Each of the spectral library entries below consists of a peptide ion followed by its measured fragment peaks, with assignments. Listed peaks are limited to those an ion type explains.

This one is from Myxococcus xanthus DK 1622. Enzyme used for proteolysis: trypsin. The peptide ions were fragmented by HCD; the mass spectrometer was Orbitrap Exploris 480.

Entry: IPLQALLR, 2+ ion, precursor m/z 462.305
[288.20,29] [y2+]
[339.20,64] [internal PLQ]
[357.24,23] [y6++]
[397.25,50] [y7-NH3++]
[401.29,27] [y3+]
[405.76,1000] [y7++]
[472.32,190] [y4+]
[523.32,19] [b5+]
[583.36,42] [y5-NH3+]
[600.38,474] [y5+]
[713.47,416] [y6+]
[793.50,15] [y7-NH3+]
[810.52,329] [y7+]
Match probability: 99%

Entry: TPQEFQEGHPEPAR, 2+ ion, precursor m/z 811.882
[343.21,296] [y3+]
[569.31,1000] [y5+]
[745.38,271] [y7-H2O+]
[761.36,591] [y13++]
[763.39,319] [y7+]
[802.88,702] [precursor-H2O++]
[1054.46,477] [b9+]
[1167.55,416] [y10+]
[1296.60,355] [y11+]
[1424.66,334] [y12+]
Match probability: 99%

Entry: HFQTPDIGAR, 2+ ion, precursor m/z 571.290
[257.14,723] [a2+]
[276.13,90] [internal FQ]
[285.13,925] [b2+]
[395.18,295] [b3-H2O+]
[413.19,101] [b3+]
[416.26,549] [y4+]
[496.23,64] [b4-H2O+]
[514.24,94] [b4+]
[562.29,174] [precursor-H2O++]
[562.78,144] [precursor-NH3++]
[628.34,390] [y6+]
[726.32,130] [b6+]
[729.39,392] [y7+]
[839.43,119] [y8-H2O+]
[840.43,186] [y8-NH3+]
[857.45,1000] [y8+]
[1004.52,765] [y9+]
Match probability: 99%